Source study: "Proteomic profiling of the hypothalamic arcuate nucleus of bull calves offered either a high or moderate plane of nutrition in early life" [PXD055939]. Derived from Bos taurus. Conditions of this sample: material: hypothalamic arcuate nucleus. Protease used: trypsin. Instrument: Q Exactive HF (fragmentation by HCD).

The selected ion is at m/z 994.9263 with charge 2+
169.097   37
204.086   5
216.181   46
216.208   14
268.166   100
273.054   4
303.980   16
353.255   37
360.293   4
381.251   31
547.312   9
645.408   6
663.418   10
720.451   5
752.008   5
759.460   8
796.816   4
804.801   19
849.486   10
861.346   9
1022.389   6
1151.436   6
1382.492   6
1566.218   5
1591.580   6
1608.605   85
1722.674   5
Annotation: 1022.39 (y9), 1151.44 (y10 +E), 1382.49 (y12 +C[Carbamidomethyl]A), 1608.61 (y14 +PE), 804.80 (y14 2+), 861.35 (y15 2+ +I), 169.10 (b2 +PA), 268.17 (b3 +V), 381.25 (b4 +I), 1591.58 (y14-NH3), 353.26 (a4)
Rank 1: PAVIPEC[Carbamidomethyl]AEEDDSENGEK (90%)
Monoisotopic mass: 1987.8317 Da; Mass error: +3.2 ppm; Cleavages seen: 6 of 17; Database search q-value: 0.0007; Source protein: Ankyrin 2 (ANK2, A0AAA9T728); Residues: 2610-2627; Protein's organism: Bos taurus; Neutral mass: 1987.838 Da; Order not fixed by the main ion series: P1-A2, P5-E6, C7-A8, E10-K18